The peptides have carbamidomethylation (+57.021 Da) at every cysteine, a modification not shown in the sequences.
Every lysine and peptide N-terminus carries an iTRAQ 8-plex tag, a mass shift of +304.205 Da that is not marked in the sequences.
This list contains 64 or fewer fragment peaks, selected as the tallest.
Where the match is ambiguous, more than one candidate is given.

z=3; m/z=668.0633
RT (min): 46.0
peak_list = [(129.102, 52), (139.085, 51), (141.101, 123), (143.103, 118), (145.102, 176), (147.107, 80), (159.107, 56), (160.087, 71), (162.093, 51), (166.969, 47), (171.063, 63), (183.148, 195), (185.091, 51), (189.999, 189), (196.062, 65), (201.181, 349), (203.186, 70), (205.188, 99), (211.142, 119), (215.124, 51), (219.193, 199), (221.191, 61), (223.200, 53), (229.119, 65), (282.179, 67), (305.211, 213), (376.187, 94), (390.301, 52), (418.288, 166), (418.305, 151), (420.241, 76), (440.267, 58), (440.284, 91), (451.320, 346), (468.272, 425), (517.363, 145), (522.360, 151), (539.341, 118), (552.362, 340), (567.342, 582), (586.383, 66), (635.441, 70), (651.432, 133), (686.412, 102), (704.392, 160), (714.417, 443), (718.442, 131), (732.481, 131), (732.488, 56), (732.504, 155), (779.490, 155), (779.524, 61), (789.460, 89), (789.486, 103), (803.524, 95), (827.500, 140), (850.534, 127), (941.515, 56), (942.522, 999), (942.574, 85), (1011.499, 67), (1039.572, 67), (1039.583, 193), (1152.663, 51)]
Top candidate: YVFLDPLAGAVTK
Confidence: very high, 99%
Molecular formula: C81[13C]14H152N20[15N]2O24 | Share of listed intensity explained: 53% | Bonds covered: 11 of 12 | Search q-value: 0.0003 | Protein's organism: Mus musculus
Explained peaks: 451.320 is y1; 552.362 is y2; 651.432 is y3; 779.490 is y5; 850.534 is y6; 468.272 is b1; 567.342 is b2; 714.417 is b3; 827.500 is b4; 942.522 is b5; 1039.572 is b6; 1152.663 is b7; 440.284 is a1; 539.341 is a2; 686.412 is a3; 183.148 is int. PL-CO; 211.142 is int. PL; 229.119 is int. LD; 282.179 is int. PLA; 376.187 is int. FLD; 305.211 is whole tag

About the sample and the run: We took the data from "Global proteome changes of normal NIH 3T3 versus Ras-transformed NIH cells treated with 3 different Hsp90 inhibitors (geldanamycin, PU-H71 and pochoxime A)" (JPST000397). The sample originates from Mus musculus. The sample: material: cultured fibroblast cells; time: 24 h treatment; medium: DMEM with 10% fetal bovine serum; mixed in run: normal NIH-3T3 and Ras-transformed NIH-3T3 cells treated with vehicle (DMSO), geldanamycin, PU-H71 or pochoxime A. Digestion enzyme: trypsin. Note that the instrument was TripleTOF 5600.